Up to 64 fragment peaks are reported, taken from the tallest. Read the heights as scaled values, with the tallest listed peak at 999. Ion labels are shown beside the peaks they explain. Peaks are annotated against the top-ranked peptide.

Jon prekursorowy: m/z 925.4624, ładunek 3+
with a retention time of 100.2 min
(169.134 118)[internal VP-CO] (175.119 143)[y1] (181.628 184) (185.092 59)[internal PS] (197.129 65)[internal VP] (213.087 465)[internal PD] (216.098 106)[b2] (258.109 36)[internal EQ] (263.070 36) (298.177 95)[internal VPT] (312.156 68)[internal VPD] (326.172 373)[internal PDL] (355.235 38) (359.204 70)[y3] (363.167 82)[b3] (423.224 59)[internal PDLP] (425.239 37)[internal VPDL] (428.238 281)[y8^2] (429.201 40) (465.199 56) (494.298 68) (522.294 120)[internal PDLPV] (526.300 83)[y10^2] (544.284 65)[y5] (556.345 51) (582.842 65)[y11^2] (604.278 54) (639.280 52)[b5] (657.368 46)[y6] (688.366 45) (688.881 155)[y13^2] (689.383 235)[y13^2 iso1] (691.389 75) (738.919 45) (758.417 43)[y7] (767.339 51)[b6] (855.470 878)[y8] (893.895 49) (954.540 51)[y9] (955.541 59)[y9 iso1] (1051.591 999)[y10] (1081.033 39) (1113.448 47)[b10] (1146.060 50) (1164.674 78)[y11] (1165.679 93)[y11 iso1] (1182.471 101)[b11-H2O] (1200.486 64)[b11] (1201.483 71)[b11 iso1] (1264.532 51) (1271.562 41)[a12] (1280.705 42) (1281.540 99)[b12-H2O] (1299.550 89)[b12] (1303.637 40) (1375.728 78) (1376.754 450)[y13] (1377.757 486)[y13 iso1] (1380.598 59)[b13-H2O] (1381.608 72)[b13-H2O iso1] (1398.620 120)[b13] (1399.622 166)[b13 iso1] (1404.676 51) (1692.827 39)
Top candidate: SQFFEQGSSDSVVPDLPVPTLNAPSR [very high]
Modifications: none; Precursor error: +3.4 ppm; Explained intensity: 86%; Residues the ladder does not order: S1-Q2, F4-E5, G7-D10, P14-D15, N22-A23, P24-S25
Looks chimeric with: ILQMAEGIDIGEMPSYDLMLPKPSK/3 at m/z 926.14, with b3 355.235, y5 556.345, y12 1375.728, y15 1692.827

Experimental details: Material from Cricetulus griseus was analysed. Conditions of this sample: strain: CHO-K1GS (non-antibody producing); material: cell pellet; medium: CD FortiCHO with 4 mM L-glutamine; treatment: cycloheximide before harvest; dose: 100 µg/ml for 5 min; time: 96 h (exponential phase). The digest was prepared with trypsin. Instrument used: Orbitrap Eclipse. Fragmentation used: HCD.